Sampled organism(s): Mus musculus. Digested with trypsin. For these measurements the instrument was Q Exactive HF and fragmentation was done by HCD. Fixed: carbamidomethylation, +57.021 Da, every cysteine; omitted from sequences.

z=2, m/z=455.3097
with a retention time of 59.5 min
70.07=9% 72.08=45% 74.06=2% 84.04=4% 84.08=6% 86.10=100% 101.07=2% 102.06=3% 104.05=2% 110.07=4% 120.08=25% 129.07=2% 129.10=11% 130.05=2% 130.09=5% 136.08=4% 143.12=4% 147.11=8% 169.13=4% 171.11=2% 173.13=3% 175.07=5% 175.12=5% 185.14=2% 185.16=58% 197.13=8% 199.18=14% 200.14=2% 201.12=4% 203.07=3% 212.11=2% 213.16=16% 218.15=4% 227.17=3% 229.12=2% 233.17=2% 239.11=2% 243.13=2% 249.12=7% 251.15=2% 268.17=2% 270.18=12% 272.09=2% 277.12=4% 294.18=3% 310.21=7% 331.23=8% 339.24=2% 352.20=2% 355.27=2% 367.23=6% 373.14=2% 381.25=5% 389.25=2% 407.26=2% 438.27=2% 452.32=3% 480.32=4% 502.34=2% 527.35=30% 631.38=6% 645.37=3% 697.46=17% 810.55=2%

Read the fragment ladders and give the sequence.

For the precursor at m/z 455.3097 in charge state 2+, the neutral mass is 908.605 Da.

y ions: C-terminus first, starting mass water plus a proton (19.018):
y1 147.11: +128.09 = K
y2 218.15: +71.04 = A
y3 331.23: +113.08 = L/I
y5 527.35: +196.12 = tentatively P + V, order unknown
y7 697.46: +170.11 = tentatively A + V, or G + L/I, order unknown
Beyond the last y ion, up to the whole peptide (MH+): 212.15 = tentatively L/I + V, order unknown

We read the b series from the N-terminus, starting from a proton (1.007):
b2 213.16: +212.15 = tentatively L/I + V, order unknown
b3 270.18: +57.02 = G
b5 480.32: +210.14 = tentatively L/I + P, order unknown

From b 270.18, y 527.35 and the neutral mass: 113.09 = L/I
From b 480.32, y 527.35 and the neutral mass: 97.05 = P
From b 480.32, y 331.23 and the neutral mass: 99.07 = V

From these steps alone: {212.15}GLPVLAK. Mass does not tell L from I, so L stands for either.

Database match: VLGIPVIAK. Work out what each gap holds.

212.15 = VL (calculated 212.152)
Total: 908.606 Da calculated, 908.605 Da from the precursor.

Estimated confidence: 99%
Peak identities: 70.07 [P immonium], 72.08 [V immonium], 84.08 [K-NH3 immonium], 86.10 [L/I immonium], 129.10 [y1-H2O], 130.09 [y1-NH3], 143.12 [LG-CO internal], 147.11 [y1], 169.13 [PV-CO internal], 171.11 [LG internal], 185.16 [a2], 197.13 [PV internal], 200.14 [y2-H2O], 201.12 [y2-NH3], 213.16 [b2], 218.15 [y2], 268.17 [GIP internal], 270.18 [b3], 310.21 [IPV internal], 331.23 [y3], 367.23 [GIPV internal], 381.25 [LGIP internal], 452.32 [a5], 480.32 [b5], 527.35 [y5], 697.46 [y7]